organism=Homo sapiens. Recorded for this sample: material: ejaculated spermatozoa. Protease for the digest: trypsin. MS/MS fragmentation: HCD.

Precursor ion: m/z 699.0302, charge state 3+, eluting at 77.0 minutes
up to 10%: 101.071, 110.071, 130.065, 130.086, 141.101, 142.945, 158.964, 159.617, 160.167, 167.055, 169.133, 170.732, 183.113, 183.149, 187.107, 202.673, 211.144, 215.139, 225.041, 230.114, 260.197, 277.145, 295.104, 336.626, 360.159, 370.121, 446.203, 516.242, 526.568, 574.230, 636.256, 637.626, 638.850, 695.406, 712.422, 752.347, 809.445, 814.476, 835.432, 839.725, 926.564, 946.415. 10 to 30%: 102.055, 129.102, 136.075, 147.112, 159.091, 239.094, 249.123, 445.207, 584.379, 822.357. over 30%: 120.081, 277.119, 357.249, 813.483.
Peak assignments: 147.112 = y1; 260.197 = y2; 357.249 = y3; 584.379 = y5; 712.422 = y6; 813.483 = y7; 926.564 = y8; 277.119 = b2; 822.357 = b7; 129.102 = y1-H2O; 130.086 = y1-NH3; 695.406 = y6-NH3; 636.256 = b5-H2O; 249.123 = a2; 183.149 = internal IP-CO; 211.144 = internal IP; 215.139 = internal LT; 230.114 = internal TQ; 445.207 = internal PAFE; 516.242 = internal PAFEA; 101.071 = imm(Q); 102.055 = imm(E); 120.081 = imm(F)
Putative peptide: FEFETPAFEALTQNIPIK
Reliability: very strong
PTMs: none; Calculated monoisotopic mass: 2094.0674 Da; Precursor error: +0.7 ppm; Share of listed intensity explained: 68%; Backbone bonds with an ion: 9 of 17; Protein match: Cilia- and flagella-associated protein 47 (CFAP47, Q6ZTR5); Species: Homo sapiens; Measured neutral mass: 2094.069 Da; Residues the ladder does not order: F1-E2, F3-A7, F8-A10, N14-I15